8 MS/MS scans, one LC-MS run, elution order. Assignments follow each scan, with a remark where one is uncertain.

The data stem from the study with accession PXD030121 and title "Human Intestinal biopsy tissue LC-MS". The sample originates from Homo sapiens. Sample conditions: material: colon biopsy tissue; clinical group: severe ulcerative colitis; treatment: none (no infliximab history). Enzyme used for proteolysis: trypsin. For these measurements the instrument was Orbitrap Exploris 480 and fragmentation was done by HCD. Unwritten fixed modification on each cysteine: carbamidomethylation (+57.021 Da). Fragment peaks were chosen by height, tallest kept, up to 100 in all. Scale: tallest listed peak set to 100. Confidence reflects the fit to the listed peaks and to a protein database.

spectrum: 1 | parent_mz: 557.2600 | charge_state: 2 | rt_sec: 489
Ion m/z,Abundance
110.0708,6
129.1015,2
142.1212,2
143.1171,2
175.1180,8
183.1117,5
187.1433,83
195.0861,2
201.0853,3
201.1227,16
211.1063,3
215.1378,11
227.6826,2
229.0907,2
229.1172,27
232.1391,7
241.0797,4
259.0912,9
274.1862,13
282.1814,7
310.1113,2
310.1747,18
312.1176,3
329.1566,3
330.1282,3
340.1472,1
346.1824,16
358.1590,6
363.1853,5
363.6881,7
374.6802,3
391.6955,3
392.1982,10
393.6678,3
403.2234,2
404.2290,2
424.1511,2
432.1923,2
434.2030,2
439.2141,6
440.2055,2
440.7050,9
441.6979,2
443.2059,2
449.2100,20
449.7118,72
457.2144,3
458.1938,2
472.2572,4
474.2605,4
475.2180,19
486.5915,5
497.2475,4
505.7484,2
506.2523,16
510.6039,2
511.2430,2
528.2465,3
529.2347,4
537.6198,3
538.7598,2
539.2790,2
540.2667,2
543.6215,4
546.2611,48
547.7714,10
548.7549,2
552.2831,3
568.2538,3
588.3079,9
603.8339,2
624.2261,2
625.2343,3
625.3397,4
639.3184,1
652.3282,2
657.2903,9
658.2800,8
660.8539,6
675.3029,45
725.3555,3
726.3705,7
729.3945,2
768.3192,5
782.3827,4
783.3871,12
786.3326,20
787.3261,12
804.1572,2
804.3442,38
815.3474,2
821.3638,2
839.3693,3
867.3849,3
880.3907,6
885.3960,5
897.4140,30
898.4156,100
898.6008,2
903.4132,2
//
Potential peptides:
- [Glu->pyro-Glu]-EVVEEAENGR | 0.40
- other | 0.60
Peak annotations: 175.1180 -> y1, 183.1117 -> a2, 211.1063 -> b2, 232.1391 -> y2, 282.1814 -> a3, 310.1747 -> b3, 312.1176 -> internal EEA-18, 329.1566 -> y3-17, 330.1282 -> internal EEA, 340.1472 -> internal VEE-18, 346.1824 -> y3, 358.1590 -> internal VEE, 393.6678 -> y7-18^2, 439.2141 -> b4, 443.2059 -> y8-18^2, 457.2144 -> y4-18, 458.1938 -> y4-17, 475.2180 -> y4, 528.2465 -> y5-18, 529.2347 -> y5-17, 540.2667 -> a5, 546.2611 -> y5, 568.2538 -> b5, 657.2903 -> y6-18, 658.2800 -> y6-17, 675.3029 -> y6, 786.3326 -> y7-18, 787.3261 -> y7-17, 804.3442 -> y7, 885.3960 -> y8-18, 903.4132 -> y8

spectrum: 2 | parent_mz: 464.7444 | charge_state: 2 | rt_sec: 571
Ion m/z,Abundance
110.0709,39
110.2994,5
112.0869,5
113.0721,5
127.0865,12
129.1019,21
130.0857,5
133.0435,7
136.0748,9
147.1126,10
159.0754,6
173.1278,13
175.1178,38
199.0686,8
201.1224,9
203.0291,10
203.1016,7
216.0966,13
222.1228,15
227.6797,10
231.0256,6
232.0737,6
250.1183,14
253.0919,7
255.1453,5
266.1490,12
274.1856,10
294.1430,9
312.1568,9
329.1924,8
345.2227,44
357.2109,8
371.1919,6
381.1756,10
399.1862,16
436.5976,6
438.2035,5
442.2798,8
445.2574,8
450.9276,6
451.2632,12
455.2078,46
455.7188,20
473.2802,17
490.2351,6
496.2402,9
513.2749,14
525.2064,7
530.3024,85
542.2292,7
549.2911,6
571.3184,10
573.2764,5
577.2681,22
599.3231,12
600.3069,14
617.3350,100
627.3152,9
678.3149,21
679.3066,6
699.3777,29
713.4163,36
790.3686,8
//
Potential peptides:
- [Glu->pyro-Glu]-ESLSGQAVR | 0.75
- other | 0.25
Peak annotations: 112.0869 -> Imm-R-17, 173.1278 -> internal SL-28, 175.1178 -> y1, 199.0686 -> b2, 201.1224 -> internal SL, 274.1856 -> y2, 294.1430 -> b3-18, 312.1568 -> b3, 345.2227 -> y3, 371.1919 -> a4, 381.1756 -> b4-18, 399.1862 -> b4, 473.2802 -> y4, 513.2749 -> y5-17, 530.3024 -> y5, 599.3231 -> y6-18, 600.3069 -> y6-17, 617.3350 -> y6

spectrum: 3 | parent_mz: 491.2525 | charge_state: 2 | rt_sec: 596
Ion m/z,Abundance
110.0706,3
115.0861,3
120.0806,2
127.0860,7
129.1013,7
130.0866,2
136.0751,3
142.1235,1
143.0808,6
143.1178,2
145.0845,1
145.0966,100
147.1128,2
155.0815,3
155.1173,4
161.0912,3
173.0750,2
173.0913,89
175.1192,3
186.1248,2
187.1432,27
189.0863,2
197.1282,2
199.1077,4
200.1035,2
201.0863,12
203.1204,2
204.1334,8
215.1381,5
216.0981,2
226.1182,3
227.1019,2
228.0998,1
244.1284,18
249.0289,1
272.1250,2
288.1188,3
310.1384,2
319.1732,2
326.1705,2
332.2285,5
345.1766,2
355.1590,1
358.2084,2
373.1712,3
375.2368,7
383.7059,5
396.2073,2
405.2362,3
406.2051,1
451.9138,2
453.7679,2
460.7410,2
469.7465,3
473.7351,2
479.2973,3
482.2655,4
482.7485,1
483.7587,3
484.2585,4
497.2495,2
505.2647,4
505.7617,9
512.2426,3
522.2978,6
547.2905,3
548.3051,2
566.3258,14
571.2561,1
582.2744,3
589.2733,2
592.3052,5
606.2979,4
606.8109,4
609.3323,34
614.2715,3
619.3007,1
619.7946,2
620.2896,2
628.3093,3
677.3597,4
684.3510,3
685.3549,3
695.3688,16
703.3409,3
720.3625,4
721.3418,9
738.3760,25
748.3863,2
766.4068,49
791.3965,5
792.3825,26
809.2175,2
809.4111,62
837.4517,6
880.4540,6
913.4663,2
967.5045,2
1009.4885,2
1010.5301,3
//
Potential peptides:
- TAAESFK[Carbamyl]GK | 0.90
Intensity explained: 62%
Peak annotations: 115.0861 -> internal AA-28, 120.0806 -> Imm-F, 129.1013 -> y1-18, 130.0866 -> y1-17, 143.0808 -> internal AA, 145.0966 -> a2, 147.1128 -> y1, 155.0815 -> b2-18, 173.0913 -> b2, 186.1248 -> y2-18, 201.0863 -> internal AE, 204.1334 -> y2, 226.1182 -> b3-18, 244.1284 -> b3, 272.1250 -> internal AAE, 288.1188 -> internal AES, 319.1732 -> internal FK[Carbamyl], 345.1766 -> a4, 355.1590 -> b4-18, 358.2084 -> y3-17, 373.1712 -> b4, 375.2368 -> y3, 396.2073 -> y7-18^2, 406.2051 -> internal SFK[Carbamyl], 522.2978 -> y4, 592.3052 -> y5-17, 609.3323 -> y5, 720.3625 -> y6-18, 721.3418 -> y6-17, 738.3760 -> y6, 791.3965 -> y7-18, 792.3825 -> y7-17, 809.4111 -> y7, 880.4540 -> y8

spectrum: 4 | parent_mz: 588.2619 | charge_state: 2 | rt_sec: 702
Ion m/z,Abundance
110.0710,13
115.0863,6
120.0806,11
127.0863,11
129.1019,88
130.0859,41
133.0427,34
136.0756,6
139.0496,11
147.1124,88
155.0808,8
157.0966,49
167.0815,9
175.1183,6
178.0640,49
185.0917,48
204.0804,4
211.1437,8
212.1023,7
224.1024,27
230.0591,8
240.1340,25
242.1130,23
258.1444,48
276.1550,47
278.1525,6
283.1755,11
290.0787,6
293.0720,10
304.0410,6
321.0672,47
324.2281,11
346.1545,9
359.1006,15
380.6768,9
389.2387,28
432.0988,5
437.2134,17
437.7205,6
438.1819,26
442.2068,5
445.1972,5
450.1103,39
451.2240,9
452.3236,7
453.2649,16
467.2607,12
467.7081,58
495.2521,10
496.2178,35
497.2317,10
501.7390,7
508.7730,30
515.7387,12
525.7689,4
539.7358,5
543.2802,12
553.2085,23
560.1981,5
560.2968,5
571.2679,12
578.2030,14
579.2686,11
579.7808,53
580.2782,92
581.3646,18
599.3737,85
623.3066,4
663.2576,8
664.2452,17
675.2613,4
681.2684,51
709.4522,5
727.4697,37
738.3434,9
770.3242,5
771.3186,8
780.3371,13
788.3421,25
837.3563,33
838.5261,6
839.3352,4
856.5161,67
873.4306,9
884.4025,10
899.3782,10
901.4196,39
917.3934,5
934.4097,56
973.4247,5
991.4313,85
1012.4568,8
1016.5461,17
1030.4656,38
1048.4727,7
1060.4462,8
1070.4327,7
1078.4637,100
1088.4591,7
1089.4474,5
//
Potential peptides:
- PSGPGVQDCMK | 0.99
Intensity explained: 45%
Peak annotations: 129.1019 -> y1-18, 130.0859 -> y1-17, 133.0427 -> Imm-C(cam), 147.1124 -> y1, 157.0966 -> a2, 167.0815 -> b2-18, 185.0917 -> b2, 212.1023 -> internal GPG, 224.1024 -> b3-18, 242.1130 -> b3, 278.1525 -> y2, 438.1819 -> y3, 467.2607 -> a6, 467.7081 -> y8^2, 495.2521 -> b6, 496.2178 -> y9^2, 497.2317 -> internal PGVQD, 539.7358 -> y10^2, 553.2085 -> y4, 663.2576 -> y5-18, 664.2452 -> y5-17, 681.2684 -> y5, 738.3434 -> b8, 780.3371 -> y6, 837.3563 -> y7, 934.4097 -> y8, 973.4247 -> y9-18, 991.4313 -> y9, 1060.4462 -> y10-18, 1078.4637 -> y10

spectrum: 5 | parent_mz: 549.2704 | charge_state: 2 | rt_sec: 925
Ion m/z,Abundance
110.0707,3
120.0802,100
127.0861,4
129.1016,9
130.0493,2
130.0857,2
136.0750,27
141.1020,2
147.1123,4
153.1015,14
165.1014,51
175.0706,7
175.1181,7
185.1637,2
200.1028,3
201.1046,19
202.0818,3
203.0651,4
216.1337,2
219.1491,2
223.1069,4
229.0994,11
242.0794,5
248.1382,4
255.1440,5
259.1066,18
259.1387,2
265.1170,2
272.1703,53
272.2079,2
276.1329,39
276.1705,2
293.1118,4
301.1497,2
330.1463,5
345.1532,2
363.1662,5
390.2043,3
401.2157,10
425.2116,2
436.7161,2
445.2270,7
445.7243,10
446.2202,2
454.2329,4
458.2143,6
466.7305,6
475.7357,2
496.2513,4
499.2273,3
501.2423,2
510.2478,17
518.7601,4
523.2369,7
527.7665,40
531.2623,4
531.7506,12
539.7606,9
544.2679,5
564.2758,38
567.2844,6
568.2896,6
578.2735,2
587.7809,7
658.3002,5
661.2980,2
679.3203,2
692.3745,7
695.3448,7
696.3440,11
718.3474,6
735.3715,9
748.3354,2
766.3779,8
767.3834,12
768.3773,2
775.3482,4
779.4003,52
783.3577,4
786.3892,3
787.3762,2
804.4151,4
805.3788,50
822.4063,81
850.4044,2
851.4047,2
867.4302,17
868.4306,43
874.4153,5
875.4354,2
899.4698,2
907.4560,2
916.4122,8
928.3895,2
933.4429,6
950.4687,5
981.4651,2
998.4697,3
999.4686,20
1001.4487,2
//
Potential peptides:
- FQSK[Carbamyl]YEPR | 0.90
Intensity explained: 46%
Peak annotations: 120.0802 -> Imm-F, 136.0750 -> Imm-Y, 175.1181 -> y1, 248.1382 -> a2, 255.1440 -> y2-17, 259.1066 -> b2-17, 259.1387 -> internal SK[Carbamyl], 265.1170 -> internal YE-28, 272.1703 -> y2, 276.1329 -> b2, 293.1118 -> internal YE, 345.1532 -> b3-18, 363.1662 -> b3, 401.2157 -> y3, 466.7305 -> y7-18^2, 475.7357 -> y7^2, 564.2758 -> y4, 679.3203 -> b5-18, 718.3474 -> y5-17, 735.3715 -> y5, 805.3788 -> y6-17, 822.4063 -> y6, 933.4429 -> y7-17, 950.4687 -> y7

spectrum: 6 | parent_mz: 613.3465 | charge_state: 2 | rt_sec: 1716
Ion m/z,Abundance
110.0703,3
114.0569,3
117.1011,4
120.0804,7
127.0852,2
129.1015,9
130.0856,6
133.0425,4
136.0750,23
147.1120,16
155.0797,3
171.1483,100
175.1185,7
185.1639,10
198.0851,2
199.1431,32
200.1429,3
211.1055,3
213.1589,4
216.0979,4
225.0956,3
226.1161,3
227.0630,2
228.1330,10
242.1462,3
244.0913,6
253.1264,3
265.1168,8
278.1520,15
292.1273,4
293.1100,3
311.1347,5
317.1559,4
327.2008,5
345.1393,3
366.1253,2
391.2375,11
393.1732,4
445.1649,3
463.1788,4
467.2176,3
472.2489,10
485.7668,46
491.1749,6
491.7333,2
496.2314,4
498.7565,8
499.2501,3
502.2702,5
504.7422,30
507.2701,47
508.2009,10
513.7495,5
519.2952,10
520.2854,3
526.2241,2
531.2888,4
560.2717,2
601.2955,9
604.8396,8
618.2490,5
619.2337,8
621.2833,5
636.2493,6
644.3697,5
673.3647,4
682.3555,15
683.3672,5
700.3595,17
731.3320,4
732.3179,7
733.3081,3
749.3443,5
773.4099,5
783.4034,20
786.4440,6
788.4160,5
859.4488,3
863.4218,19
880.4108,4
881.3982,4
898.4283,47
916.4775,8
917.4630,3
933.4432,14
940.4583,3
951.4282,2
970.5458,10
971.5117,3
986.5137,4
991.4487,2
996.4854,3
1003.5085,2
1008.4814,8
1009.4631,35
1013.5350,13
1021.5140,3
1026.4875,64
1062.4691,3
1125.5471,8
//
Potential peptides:
- VIPGAAEK[Carbamyl]IER | 0.35
- other | 0.65
Peak annotations: 175.1185 -> y1, 185.1639 -> a2, 213.1589 -> b2, 498.7565 -> y9-17^2, 507.2701 -> y9^2, 604.8396 -> p-17^2, 700.3595 -> y5-17, 788.4160 -> y6, 859.4488 -> y7, 916.4775 -> y8, 1013.5350 -> y9

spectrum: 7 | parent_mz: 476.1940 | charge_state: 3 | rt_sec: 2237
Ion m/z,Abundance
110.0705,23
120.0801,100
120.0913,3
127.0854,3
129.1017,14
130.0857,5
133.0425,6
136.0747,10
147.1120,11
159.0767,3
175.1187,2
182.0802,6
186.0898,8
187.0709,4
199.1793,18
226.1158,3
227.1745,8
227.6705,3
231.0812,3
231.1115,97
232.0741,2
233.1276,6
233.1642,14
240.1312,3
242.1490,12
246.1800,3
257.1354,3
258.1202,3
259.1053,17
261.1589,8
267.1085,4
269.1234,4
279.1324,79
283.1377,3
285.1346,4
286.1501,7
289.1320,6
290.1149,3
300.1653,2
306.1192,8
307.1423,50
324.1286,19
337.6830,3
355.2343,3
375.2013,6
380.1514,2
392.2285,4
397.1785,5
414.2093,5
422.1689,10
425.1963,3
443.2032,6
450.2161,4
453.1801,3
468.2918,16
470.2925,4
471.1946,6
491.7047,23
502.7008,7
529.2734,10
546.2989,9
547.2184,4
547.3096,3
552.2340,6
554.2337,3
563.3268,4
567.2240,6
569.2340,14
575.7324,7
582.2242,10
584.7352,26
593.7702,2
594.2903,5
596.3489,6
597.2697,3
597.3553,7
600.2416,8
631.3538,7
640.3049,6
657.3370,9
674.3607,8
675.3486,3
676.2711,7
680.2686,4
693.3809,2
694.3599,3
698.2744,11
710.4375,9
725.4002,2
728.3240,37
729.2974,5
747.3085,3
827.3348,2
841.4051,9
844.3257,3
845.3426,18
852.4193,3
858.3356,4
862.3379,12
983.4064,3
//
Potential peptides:
- EFGE[Dehydrated]HFEFDCK | 0.70
- E[Dehydrated]FGEHFEFDCK | 0.20
Peak annotations under the best match: 110.0705 -> Imm-H, 120.0801 -> Imm-F, 129.1017 -> y1-18, 130.0857 -> y1-17, 133.0425 -> Imm-C(cam), 147.1120 -> y1, 259.1053 -> b2-18, 289.1320 -> y2-18, 290.1149 -> y2-17, 306.1192 -> internal GE[Dehydrated]H, 307.1423 -> y2, 422.1689 -> y3, 491.7047 -> y7^2, 547.2184 -> y8^2, 554.2337 -> a5, 567.2240 -> y9-17^2, 569.2340 -> y4, 575.7324 -> y9^2, 582.2242 -> b5, 680.2686 -> y5-18, 698.2744 -> y5, 729.2974 -> b6, 827.3348 -> y6-18, 845.3426 -> y6, 858.3356 -> b7

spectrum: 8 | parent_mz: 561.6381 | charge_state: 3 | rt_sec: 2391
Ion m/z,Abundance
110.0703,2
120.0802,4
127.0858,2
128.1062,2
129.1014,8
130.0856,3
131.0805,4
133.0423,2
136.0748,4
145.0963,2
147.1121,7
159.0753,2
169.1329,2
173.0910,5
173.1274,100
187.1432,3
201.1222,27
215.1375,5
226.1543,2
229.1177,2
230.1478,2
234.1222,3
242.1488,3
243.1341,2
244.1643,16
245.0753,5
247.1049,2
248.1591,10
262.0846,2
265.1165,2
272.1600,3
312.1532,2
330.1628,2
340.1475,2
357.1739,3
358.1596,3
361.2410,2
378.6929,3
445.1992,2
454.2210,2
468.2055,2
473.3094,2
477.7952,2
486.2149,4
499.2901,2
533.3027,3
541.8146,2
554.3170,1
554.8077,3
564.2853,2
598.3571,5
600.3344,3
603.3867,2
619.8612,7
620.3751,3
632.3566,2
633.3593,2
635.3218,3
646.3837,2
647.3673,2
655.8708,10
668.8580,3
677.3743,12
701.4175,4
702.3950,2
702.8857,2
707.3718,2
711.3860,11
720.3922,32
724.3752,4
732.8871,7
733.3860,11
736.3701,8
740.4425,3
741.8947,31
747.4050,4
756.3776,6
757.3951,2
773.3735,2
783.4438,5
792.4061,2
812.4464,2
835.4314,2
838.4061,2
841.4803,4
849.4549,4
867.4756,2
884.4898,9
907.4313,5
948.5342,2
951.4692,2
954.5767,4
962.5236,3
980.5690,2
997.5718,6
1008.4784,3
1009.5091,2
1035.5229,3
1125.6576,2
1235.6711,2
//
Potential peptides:
- SLEDLQLTHNK[Carbamyl]ITK | 0.85
- other | 0.15
Intensity explained: 56%
Peak annotations: 110.0703 -> Imm-H, 129.1014 -> y1-18, 130.0856 -> y1-17, 147.1121 -> y1, 173.1274 -> a2, 187.1432 -> internal LT-28, 201.1222 -> b2, 215.1375 -> internal LT, 229.1177 -> internal DL, 230.1478 -> y2-18, 242.1488 -> internal LQ, 243.1341 -> internal LE, 245.0753 -> internal ED, 248.1591 -> y2, 312.1532 -> b3-18, 330.1628 -> b3, 340.1475 -> internal LED-18, 357.1739 -> internal DLQ, 358.1596 -> internal LED, 361.2410 -> y3, 486.2149 -> internal EDLQ, 499.2901 -> y8^2, 554.3170 -> y9-18^2, 554.8077 -> y9-17^2, 619.8612 -> y10^2, 646.3837 -> y5, 668.8580 -> y11-17^2, 677.3743 -> y11^2, 732.8871 -> y12-18^2, 733.3860 -> y12-17^2, 741.8947 -> y12^2, 783.4438 -> y6, 884.4898 -> y7, 997.5718 -> y8